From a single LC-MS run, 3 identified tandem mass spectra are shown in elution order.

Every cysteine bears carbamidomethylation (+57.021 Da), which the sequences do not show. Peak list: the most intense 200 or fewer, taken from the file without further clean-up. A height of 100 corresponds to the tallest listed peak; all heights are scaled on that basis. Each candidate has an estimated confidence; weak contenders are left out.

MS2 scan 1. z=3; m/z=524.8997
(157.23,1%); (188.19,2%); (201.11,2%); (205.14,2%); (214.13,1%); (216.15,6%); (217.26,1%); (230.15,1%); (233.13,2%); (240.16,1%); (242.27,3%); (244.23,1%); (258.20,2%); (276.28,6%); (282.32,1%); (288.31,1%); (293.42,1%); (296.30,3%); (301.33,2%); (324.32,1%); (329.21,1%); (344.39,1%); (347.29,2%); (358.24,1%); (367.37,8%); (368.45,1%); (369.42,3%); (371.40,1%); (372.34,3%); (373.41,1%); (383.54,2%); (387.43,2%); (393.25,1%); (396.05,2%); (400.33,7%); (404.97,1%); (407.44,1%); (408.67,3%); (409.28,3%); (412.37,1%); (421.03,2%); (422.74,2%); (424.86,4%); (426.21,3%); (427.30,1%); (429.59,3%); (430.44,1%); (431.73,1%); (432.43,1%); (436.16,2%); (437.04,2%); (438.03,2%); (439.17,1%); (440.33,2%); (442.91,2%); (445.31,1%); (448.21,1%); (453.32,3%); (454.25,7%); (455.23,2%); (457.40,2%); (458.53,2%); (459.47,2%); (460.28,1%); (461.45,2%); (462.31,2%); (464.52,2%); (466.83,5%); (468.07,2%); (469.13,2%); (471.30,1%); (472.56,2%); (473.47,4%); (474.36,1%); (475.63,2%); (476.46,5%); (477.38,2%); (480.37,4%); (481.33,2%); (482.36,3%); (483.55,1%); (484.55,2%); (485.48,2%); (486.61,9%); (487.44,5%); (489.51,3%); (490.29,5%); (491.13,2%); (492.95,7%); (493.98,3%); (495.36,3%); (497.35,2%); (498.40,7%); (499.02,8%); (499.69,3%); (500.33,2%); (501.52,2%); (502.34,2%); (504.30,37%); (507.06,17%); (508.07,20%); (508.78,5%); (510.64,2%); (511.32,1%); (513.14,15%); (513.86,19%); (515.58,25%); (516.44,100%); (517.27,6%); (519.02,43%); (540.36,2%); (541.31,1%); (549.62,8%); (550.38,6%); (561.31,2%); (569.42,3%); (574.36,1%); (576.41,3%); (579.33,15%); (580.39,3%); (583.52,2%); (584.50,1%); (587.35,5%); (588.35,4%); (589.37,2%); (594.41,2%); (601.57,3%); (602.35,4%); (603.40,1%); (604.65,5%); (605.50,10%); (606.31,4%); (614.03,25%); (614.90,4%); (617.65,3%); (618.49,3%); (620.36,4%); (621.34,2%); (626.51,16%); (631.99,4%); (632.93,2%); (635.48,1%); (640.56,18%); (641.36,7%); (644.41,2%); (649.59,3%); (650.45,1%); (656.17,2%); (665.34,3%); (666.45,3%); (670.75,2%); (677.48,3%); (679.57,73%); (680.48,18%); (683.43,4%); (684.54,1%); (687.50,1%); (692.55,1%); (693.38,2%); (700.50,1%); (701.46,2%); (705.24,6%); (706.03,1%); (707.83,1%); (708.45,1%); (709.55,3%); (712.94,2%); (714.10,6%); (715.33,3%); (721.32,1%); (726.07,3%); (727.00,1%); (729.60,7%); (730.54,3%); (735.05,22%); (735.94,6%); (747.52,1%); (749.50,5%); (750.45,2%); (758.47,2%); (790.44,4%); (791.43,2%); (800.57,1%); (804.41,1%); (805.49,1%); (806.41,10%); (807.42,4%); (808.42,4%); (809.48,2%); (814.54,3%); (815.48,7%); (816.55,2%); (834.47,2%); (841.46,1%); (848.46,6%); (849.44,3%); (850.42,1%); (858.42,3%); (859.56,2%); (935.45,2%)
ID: NTMQNGHWQAEEK (0.98)
Monoisotopic mass: 1571.6787 Da
Precursor error: -0.9 ppm
Share of listed intensity explained: 18%
Cleavages seen: 3 of 12
Protein: Galectin (A0A8W8LBF2)
Precursor neutral mass: 1571.677 Da
Stretches of unproven order: N1-T2, Q4-H7, W8-K13
What each peak is: 790.44 y_6, 614.03 y_10^2+, 679.57 y_11^2+, 216.15 b_2, 640.56 b_11-H2O^2+, 549.62 b_9^2+ or y_9^2+, 519.02 p-H2O^3+, 791.43 y_6 isotope

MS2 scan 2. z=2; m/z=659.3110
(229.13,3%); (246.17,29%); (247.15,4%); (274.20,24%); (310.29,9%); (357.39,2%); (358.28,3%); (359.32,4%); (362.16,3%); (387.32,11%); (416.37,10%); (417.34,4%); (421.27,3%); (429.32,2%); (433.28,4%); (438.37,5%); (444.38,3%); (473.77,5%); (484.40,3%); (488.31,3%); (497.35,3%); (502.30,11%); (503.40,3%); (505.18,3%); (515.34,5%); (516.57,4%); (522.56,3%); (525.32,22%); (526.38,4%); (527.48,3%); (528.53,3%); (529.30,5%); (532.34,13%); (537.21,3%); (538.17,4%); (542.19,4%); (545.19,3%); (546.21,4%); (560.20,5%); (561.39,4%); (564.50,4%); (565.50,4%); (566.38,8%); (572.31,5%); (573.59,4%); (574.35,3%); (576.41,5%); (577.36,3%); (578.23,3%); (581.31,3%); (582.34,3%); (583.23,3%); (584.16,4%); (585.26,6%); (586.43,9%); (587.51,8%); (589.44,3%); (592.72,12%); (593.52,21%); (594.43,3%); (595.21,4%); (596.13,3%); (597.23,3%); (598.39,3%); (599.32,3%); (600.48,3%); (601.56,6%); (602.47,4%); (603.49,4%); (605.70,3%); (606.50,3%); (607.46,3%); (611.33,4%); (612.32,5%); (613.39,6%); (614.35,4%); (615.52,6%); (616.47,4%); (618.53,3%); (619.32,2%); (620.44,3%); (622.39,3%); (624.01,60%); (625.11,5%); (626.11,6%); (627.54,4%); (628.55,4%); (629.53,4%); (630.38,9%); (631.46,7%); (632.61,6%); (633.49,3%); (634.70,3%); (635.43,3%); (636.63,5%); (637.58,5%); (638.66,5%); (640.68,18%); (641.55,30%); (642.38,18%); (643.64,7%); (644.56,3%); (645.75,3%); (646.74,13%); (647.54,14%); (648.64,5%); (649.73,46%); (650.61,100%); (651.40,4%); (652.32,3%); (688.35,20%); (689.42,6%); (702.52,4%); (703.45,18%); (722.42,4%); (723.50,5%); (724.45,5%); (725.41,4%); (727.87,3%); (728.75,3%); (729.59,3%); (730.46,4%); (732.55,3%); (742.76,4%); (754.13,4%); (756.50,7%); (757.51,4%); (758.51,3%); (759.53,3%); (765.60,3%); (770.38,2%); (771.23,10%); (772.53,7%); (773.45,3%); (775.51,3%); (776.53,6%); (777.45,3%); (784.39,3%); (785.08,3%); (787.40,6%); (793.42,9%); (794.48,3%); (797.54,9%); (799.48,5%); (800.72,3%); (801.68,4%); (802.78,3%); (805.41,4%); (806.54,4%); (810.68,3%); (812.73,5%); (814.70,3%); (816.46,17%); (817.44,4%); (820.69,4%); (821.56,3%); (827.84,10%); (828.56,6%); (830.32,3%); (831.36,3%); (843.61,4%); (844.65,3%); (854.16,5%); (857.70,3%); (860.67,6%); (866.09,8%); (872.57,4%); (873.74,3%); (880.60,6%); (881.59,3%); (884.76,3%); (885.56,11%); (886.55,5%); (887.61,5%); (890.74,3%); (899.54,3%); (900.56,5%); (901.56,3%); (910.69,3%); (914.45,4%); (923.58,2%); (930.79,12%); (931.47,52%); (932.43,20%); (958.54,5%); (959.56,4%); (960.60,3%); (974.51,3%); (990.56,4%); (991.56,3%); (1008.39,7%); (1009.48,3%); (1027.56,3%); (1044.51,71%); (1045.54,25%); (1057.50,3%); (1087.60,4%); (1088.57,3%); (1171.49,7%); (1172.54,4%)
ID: CIIDQYSQYK (0.99)
Monoisotopic mass: 1316.6071 Da
Precursor error: +0.3 ppm
Share of listed intensity explained: 32%
Cleavages seen: 7 of 9
Precursor neutral mass: 1316.607 Da
Stretches of unproven order: C1-I2, Y9-K10
What each peak is: 310.29 y_2, 438.37 y_3, 525.32 y_4, 688.35 y_5, 816.46 y_6, 931.47 y_7, 1044.51 y_8, 274.20 b_2, 387.32 b_3, 502.30 b_4, 630.38 b_5, 793.42 b_6, 612.32 b_5-H2O, 246.17 a_2, 650.61 p-H2O^2+, 503.40 b_4 isotope, 526.38 y_4 isotope, 689.42 y_5 isotope, 794.48 b_6 isotope, 817.44 y_6 isotope, 932.43 y_7 isotope, 1045.54 y_8 isotope

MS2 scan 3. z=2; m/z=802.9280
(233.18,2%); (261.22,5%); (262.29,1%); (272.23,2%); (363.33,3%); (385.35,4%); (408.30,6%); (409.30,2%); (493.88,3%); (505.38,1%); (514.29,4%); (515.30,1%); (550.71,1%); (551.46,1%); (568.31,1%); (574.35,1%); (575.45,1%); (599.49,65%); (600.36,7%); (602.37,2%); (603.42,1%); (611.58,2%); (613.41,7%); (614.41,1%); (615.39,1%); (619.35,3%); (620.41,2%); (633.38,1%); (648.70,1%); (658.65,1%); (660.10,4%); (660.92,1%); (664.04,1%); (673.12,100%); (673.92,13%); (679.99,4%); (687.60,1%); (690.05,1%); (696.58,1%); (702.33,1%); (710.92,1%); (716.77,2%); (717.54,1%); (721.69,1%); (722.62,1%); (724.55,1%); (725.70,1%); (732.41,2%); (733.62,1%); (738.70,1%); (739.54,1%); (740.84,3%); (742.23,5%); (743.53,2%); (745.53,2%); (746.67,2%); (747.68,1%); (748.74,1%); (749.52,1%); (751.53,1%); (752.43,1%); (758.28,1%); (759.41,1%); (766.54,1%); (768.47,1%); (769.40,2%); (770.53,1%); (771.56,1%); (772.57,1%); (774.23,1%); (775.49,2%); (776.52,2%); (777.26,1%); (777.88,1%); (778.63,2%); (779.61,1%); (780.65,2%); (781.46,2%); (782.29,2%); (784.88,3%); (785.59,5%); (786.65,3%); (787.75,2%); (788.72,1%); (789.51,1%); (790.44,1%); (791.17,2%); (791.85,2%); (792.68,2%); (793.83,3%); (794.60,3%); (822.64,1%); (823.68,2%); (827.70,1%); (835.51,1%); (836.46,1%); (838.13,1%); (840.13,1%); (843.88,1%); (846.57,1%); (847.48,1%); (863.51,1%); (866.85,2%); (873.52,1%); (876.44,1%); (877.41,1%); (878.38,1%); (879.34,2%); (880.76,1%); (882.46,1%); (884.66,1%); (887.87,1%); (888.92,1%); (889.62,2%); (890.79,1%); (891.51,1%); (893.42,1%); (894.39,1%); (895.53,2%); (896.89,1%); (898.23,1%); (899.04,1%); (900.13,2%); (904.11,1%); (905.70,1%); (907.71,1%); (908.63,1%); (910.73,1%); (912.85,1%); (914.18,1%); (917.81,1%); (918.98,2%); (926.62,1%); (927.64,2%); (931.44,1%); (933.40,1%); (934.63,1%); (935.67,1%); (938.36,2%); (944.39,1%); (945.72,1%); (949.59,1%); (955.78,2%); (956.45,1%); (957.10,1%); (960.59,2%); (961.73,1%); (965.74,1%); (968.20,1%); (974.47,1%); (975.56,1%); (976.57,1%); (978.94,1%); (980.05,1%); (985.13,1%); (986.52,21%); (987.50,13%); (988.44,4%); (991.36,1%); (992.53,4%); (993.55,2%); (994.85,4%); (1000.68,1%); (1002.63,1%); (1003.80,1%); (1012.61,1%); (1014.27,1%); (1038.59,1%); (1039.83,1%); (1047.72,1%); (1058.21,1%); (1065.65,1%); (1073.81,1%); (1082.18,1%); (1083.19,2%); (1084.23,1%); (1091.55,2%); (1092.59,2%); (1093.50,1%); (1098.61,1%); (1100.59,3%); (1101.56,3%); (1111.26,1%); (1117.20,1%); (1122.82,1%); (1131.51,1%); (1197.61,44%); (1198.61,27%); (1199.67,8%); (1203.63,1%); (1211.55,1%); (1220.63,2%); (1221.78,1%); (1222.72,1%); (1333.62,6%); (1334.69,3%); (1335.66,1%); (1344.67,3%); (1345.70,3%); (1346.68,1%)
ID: LFFPNPFEVELPR (0.99)
Monoisotopic mass: 1603.8399 Da
Precursor error: +1.0 ppm
Share of listed intensity explained: 58%
Cleavages seen: 8 of 12
Protein: 39S ribosomal protein L1, mitochondrial (A0A8W8MFF3)
Precursor neutral mass: 1603.841 Da
Stretches of unproven order: L1-F2, P6-E8, P12-R13
What each peak is: 272.23 y_2, 385.35 y_3, 514.29 y_4, 613.41 y_5, 986.52 y_8, 493.88 y_8^2+, 1100.59 y_9, 1197.61 y_10, 599.49 y_10^2+, 1344.67 y_11, 673.12 y_11^2+, 261.22 b_2, 408.30 b_3, 619.35 b_5, 992.53 b_8, 1091.55 b_9, 1220.63 b_10, 1333.62 b_11, 409.30 b_3 isotope, 515.30 y_4 isotope, 614.41 y_5 isotope, 620.41 b_5 isotope, 987.50 y_8 isotope, 993.55 b_8 isotope, 1092.59 b_9 isotope, 1101.56 y_9 isotope, 1198.61 y_10 isotope, 1221.78 b_10 isotope, 1334.69 b_11 isotope, 1345.70 y_11 isotope

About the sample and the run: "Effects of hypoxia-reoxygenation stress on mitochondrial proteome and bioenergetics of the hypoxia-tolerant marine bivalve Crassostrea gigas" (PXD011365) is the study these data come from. Species: Magallana gigas. Conditions of this sample: material: gill mitochondria; extract: phosphoprotein-enriched mitochondrial proteins. Digestion protease: trypsin. Peptide fragmentation: CID. Fragments were measured at unit resolution, so match them within 0.5 m/z.